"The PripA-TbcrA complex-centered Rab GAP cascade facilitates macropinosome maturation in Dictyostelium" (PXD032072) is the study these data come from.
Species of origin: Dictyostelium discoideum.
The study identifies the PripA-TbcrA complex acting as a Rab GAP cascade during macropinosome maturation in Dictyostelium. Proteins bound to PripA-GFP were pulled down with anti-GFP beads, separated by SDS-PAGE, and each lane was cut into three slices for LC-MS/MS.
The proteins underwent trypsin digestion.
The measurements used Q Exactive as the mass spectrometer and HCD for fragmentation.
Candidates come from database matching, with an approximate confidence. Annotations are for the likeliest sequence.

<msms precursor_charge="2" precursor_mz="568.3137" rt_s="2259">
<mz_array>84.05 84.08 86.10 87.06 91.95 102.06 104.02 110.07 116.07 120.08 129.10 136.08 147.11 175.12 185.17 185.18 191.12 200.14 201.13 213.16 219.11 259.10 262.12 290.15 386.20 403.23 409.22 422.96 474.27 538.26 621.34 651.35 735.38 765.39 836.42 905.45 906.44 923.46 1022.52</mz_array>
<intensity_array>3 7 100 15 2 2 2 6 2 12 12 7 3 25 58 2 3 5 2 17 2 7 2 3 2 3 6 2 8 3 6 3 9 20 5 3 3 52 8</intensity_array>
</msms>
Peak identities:
mz,ion
175.12,y1+ +R
290.15,y2+ +D
403.23,y3+ +I
474.27,y4+ +A
621.34,y5+ +F
735.38,y6+ +N
836.42,y7+ +T
923.46,y8+ +S
1022.52,y9+ +V
213.16,b2+ +IV
386.20,y3-NH3+
905.45,y8-H2O+
906.44,y8-NH3+
185.17,a2+
191.12,internal FA-CO
219.11,internal FA
262.12,internal NF
86.10,Imm-L/I
87.06,Imm-N
120.08,Imm-F
Interpretation: IVSTNFAIDR
Confidence: confident, 99%
Next best: none
Chemical formula: C50H82N14O16
Calculated monoisotopic mass: 1134.6033 Da
Error: +8.4 ppm
Matched intensity: 77%
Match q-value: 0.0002
Protein match: Small aggregate formation protein (smlA, P54661)
Residues: 61-70
Organism: Dictyostelium discoideum